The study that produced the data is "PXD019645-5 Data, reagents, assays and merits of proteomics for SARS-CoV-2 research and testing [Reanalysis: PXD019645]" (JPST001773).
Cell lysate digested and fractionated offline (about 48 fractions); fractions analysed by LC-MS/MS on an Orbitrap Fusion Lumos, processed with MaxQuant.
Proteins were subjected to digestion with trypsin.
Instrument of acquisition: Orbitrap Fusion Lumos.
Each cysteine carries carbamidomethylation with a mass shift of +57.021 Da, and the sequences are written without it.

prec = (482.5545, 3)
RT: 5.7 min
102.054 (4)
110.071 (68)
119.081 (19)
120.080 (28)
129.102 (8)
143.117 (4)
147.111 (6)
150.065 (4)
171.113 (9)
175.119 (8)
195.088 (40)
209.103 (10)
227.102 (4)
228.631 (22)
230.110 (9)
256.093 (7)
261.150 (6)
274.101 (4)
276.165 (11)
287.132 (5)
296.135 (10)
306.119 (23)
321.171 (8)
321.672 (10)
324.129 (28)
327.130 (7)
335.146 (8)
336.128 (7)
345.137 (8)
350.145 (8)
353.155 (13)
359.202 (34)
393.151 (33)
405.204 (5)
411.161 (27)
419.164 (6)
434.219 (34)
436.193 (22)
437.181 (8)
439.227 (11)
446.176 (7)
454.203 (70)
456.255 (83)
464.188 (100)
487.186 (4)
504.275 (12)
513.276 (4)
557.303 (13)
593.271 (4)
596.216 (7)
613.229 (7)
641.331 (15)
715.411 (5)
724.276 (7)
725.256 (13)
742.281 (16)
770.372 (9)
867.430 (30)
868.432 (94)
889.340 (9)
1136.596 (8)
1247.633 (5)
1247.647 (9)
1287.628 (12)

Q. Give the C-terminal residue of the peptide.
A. Arginine, R.

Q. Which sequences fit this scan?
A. QSHMEEFTPPSR (very strong)

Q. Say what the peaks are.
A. {"imm E": 102.054, "imm H": 110.071, "imm F": 120.080, "y(1)": 175.119, "y(4) 2+": 228.631, "b(3)-H2O": 335.146, "b(3)-NH3": 336.128, "b(3)": 353.155, "y(3)": 359.202, "y(4)-NH3": 439.227, "y(4)": 456.255, "b(8)-NH3 2+": 487.186, "y(5)": 557.303, "b(5)-NH3": 596.216, "b(6)-H2O": 724.276, "b(6)-NH3": 725.256, "b(6)": 742.281, "b(7)": 889.340}

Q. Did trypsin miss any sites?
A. The peptide contains none.

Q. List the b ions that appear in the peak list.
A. b3, b6 and b7.

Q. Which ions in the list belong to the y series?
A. y1, y3, y4 and y5.